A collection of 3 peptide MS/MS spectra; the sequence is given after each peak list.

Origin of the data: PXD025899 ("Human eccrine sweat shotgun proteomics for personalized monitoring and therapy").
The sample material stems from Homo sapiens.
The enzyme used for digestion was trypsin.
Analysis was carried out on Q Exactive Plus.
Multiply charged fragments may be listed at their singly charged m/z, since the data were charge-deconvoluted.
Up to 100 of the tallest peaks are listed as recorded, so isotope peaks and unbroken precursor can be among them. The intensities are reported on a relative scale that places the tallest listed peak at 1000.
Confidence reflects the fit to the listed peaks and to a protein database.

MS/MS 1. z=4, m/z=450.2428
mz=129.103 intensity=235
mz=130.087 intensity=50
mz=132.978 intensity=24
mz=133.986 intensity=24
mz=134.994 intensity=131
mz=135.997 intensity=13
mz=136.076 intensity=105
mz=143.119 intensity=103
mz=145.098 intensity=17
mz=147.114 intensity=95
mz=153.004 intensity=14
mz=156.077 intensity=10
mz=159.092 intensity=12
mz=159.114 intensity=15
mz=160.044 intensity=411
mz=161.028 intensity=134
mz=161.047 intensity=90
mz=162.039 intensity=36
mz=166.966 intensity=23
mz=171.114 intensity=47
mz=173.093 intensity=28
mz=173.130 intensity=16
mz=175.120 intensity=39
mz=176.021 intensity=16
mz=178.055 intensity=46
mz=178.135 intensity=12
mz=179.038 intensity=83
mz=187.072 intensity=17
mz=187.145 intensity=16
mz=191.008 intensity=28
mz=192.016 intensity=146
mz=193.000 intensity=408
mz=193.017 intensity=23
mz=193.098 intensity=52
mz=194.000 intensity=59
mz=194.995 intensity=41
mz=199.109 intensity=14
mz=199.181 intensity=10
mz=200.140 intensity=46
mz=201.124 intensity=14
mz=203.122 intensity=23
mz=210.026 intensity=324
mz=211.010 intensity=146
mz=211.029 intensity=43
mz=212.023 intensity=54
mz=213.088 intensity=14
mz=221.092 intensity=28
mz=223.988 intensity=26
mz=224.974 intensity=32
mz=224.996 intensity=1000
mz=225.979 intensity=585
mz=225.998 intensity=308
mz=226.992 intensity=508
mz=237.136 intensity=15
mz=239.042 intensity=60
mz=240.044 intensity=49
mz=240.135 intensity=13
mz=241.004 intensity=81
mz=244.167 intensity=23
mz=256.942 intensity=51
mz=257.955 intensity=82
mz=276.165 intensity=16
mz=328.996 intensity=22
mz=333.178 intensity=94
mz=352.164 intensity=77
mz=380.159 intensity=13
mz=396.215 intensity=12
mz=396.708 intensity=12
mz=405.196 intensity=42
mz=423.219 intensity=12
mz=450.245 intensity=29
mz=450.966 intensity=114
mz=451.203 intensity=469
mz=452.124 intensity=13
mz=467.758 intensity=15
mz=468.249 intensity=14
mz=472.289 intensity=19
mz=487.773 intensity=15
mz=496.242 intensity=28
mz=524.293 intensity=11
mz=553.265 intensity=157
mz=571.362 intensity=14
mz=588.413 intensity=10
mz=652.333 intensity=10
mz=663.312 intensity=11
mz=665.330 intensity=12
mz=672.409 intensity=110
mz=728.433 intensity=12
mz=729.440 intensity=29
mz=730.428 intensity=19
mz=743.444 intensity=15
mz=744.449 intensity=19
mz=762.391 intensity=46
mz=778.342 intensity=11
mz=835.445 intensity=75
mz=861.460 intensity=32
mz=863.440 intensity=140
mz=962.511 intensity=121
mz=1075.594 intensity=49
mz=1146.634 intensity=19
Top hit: TPDKVNHAVLAVGYGEK
P(correct): 90%
Modifications: none
Formula: C80H128N22O25
Cleavages seen: 10 of 16
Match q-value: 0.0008
Order not fixed by the main ion series: T1-P2, D3-H7, G15-E16
Annotated peaks: y1-H2O 129.103; y1-NH3 130.087; Y immonium 136.076; y1 147.114; a2 171.114; b2 199.109; y3 333.178; b7(2+) 396.708; b8-H2O(2+) 423.219; precursor(4+) 450.245; y4 496.242; y5 553.265; y6 652.333; a8 835.445; b8 863.440; b9 962.511; b10 1075.594; b11 1146.634

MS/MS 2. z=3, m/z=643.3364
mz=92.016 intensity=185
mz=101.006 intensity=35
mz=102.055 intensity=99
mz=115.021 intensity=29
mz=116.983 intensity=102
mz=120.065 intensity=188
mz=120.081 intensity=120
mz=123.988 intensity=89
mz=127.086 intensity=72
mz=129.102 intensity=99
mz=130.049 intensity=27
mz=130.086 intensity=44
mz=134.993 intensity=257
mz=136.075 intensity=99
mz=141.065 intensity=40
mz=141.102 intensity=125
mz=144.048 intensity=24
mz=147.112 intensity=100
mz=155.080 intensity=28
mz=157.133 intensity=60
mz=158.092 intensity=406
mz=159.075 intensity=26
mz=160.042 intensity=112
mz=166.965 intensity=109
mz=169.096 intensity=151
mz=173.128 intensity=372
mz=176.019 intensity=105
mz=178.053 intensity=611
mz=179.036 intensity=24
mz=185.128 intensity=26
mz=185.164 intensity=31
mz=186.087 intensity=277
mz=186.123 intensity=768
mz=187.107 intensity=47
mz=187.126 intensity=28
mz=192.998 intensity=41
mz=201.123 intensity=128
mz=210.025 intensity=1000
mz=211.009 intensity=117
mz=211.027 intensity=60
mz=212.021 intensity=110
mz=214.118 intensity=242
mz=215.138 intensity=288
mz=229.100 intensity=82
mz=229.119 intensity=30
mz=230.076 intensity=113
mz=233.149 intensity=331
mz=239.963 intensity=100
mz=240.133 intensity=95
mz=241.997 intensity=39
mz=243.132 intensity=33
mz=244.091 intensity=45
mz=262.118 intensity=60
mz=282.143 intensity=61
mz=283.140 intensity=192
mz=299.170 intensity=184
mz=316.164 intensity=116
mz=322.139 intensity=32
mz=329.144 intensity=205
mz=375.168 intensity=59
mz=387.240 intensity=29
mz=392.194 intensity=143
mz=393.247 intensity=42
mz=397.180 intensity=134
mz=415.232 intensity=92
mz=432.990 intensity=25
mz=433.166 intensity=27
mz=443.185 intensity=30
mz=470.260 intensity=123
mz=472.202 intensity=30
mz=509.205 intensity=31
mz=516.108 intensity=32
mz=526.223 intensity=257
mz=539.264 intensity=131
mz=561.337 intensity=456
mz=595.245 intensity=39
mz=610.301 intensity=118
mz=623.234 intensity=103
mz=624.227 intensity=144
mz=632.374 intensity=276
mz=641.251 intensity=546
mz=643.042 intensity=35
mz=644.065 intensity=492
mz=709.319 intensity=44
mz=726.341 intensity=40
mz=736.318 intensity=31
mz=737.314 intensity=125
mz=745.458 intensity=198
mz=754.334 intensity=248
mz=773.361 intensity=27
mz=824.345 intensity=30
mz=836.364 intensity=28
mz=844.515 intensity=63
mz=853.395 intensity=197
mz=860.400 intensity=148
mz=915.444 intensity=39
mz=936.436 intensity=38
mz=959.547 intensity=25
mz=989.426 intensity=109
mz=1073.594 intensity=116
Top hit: EKIAAKNALESYAFNMK
P(correct): 90%
Modifications: none
Formula: C86H138N22O26S
Cleavages seen: 7 of 16
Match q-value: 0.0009
Order not fixed by the main ion series: E1-L9, N15-M16
Annotated peaks: a1 102.055; F immonium 120.081; y1-H2O 129.102; y1-NH3 130.086; Y immonium 136.075; y1 147.112; b2-H2O 240.133; y3-NH3 375.168; y3 392.194; y4 539.264; y5 610.301; y6 773.361; y7 860.400; y8 989.426

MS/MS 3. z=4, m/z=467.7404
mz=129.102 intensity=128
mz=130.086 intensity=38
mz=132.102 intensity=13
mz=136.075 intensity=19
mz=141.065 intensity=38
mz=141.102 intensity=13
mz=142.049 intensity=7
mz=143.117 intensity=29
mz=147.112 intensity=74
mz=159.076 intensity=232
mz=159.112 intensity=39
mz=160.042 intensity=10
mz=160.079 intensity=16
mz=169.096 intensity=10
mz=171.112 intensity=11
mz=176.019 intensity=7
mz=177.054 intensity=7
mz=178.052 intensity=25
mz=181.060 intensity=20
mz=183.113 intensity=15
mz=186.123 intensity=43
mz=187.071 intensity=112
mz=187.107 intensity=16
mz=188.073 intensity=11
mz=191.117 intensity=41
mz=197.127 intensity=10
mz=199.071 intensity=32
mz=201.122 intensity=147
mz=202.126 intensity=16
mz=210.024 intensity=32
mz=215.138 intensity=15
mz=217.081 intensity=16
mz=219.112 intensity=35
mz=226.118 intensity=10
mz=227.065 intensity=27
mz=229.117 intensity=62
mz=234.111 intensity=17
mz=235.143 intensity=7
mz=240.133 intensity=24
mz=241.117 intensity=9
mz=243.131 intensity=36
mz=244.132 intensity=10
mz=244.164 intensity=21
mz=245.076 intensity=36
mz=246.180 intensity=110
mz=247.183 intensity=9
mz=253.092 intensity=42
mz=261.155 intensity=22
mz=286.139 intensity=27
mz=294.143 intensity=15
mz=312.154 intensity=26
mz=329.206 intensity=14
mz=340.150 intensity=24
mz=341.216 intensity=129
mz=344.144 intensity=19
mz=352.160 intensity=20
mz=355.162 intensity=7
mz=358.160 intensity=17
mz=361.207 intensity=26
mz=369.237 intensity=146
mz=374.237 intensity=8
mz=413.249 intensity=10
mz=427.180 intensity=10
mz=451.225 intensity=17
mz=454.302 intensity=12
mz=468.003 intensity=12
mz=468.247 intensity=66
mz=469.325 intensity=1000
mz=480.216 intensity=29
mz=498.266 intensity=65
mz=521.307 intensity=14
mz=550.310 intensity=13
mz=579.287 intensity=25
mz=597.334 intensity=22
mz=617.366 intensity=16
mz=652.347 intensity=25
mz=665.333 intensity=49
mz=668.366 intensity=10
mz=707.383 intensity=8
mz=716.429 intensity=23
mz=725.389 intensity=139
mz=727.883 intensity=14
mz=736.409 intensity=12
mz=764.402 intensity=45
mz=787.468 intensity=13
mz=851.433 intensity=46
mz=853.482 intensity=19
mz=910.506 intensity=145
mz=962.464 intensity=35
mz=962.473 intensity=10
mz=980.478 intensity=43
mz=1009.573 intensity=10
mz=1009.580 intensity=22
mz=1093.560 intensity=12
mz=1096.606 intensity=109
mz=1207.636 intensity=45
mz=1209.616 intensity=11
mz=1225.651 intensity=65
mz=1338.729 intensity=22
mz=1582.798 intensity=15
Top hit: DAVEDLESVGKGAVHDVK
P(correct): 99%
Modifications: none
Formula: C79H130N22O30
Cleavages seen: 15 of 17
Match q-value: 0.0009
Order not fixed by the main ion series: D1-A2, E4-D5
Annotated peaks: y1-H2O 129.102; y1-NH3 130.086; y1 147.112; a2 159.076; a2 iso1 160.079; b2 187.071; b2 iso1 188.073; y2 246.180; y2 iso1 247.183; b3 286.139; internal EDL-H2O 340.150; internal VED 344.144; internal VHD 352.160; internal EDL 358.160; y3 361.207; internal VHDV 451.225; y4 498.266; y5 597.334; y6 668.366; y7-H2O 707.383; y7 725.389; y8 853.482; y9 910.506; y10 1009.580; y11 1096.606; y12-H2O 1207.636; y12 1225.651; y13 1338.729; y15 1582.798